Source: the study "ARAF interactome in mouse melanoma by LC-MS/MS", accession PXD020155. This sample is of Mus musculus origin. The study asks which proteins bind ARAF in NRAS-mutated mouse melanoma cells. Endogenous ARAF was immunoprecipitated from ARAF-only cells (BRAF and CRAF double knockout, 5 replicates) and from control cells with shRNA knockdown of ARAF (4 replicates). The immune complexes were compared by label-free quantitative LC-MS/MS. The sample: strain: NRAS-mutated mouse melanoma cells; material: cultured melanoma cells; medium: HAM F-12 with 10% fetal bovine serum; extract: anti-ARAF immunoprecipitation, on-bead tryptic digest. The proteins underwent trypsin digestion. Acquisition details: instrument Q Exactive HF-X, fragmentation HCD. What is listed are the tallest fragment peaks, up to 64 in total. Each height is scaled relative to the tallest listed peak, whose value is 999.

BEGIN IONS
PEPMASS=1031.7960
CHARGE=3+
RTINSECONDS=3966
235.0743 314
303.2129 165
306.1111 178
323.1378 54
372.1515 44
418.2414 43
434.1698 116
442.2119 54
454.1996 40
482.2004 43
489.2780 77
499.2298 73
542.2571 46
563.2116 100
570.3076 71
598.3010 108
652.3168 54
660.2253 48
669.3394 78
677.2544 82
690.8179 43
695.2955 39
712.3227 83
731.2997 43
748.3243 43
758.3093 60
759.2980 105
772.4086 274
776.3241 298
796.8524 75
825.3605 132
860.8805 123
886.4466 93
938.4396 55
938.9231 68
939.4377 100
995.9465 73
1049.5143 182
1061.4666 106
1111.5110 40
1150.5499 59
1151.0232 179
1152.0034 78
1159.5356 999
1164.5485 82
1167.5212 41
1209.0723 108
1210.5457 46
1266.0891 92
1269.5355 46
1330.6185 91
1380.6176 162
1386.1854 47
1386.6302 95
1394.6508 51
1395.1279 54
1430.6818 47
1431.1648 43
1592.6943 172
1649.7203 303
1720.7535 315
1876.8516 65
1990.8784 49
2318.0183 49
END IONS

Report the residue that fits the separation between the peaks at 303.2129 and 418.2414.
The spacing of 115.0285 matches aspartate (D), whose residue mass is 115.0269.

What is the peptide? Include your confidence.
M[+15.9949]SAQENVPVMNGVAGPDSEDYNPWADRK (0.99)

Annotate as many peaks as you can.
235.0743 b_2; 303.2129 y_2; 306.1111 b_3; 372.1515 internal QEN; 418.2414 y_3; 434.1698 b_4; 442.2119 internal PVMN; 489.2780 y_4; 499.2298 internal PVMNG; 563.2116 b_5; 598.3010 internal PVMNGV; 660.2253 b_6-NH3; 677.2544 b_6; 690.8179 y_11++; 712.3227 b_7-CH4SO; 748.3243 y_12++; 758.3093 b_7-H2O; 759.2980 b_7-NH3; 772.4086 y_6; 776.3241 b_7; 796.8524 y_13++; 825.3605 y_14++; 860.8805 y_15++; 886.4466 y_7; 938.9231 y_17++; 995.9465 y_18++; 1049.5143 y_8; 1061.4666 y_19++; 1151.0232 y_21-NH3++; 1159.5356 y_21++; 1164.5485 y_9; 1209.0723 y_22++; 1210.5457 b_12-CH4SO; 1266.0891 y_23++; 1380.6176 y_11; 1592.6943 y_13; 1649.7203 y_14; 1720.7535 y_15; 1876.8516 y_17; 1990.8784 y_18

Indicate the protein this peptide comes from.
BAR/IMD domain-containing adapter protein 2 (Baiap2, Q8BKX1), residues 291 to 318.

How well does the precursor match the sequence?
The theoretical m/z is 1031.7941, which gives an error of +1.9 ppm.

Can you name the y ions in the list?
y2, y3, y4, y6, y7, y8, y9, y11, y12, y13, y14, y15, y17, y18, y19, y21, y22 and y23.

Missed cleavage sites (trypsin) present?
After R27; 1 in total.